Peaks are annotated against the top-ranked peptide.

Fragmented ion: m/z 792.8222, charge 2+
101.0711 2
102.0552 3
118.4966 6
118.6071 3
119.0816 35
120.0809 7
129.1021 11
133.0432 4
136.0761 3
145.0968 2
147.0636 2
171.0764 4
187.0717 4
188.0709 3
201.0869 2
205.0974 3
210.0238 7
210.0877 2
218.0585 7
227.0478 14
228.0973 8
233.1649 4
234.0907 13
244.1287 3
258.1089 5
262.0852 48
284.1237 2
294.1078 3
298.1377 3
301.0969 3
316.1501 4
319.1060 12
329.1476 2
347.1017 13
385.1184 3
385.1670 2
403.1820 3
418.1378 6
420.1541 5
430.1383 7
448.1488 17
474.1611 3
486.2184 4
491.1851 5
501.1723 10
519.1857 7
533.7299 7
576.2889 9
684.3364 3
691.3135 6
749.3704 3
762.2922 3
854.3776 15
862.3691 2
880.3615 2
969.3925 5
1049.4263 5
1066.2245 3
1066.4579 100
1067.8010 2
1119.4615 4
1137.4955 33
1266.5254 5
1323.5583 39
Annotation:
mz,ion
101.0711,imm(Q)
102.0552,imm(E)
133.0432,imm(C(cam))
136.0761,imm(Y)
187.0717,int(GE)
201.0869,int(EA)
205.0974,y1
218.0585,int(C[+57.0215]G)
234.0907,a2
258.1089,int(GEA)
262.0852,b2
284.1237,int(APD)
298.1377,int(EAP)
301.0969,b3-H2O
319.1060,b3
347.1017,int(C[+57.0215]GE)
418.1378,int(C[+57.0215]GEA)
420.1541,a4
430.1383,b4-H2O
448.1488,b4
501.1723,b5-H2O
519.1857,b5
533.7299,y8^2
576.2889,y4
691.3135,y5
854.3776,y6
1049.4263,y8-NH3
1066.4579,y8
1137.4955,y9
1266.5254,y10
1323.5583,y11
Top candidate: TC[+57.0215]GEAPDYDRSQW
Certainty: confident, 99%
Modifications: carbamidomethylation on C2 | Elemental formula: C66H93N19O25S | Theoretical neutral mass: 1583.6311 Da | Matched intensity: 70% | Cleavages seen: 8 of 12 | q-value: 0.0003 | Taxon: Homo sapiens | Measured neutral mass: 1583.630 Da | Stretches of unproven order: T1-C2, P6-D7, R10-Q12

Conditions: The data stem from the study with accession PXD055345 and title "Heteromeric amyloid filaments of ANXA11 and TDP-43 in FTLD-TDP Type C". The analysed material came from Homo sapiens. Conditions of this sample: material: prefrontal cortex, sarkosyl-insoluble filament extract; clinical group: FTLD-TDP type C; extract: sarkosyl-insoluble, chymotrypsin digest; fraction: 1. Protease for the digest: chymotrypsin. Spectra from Q Exactive Plus, fragmentation method HCD.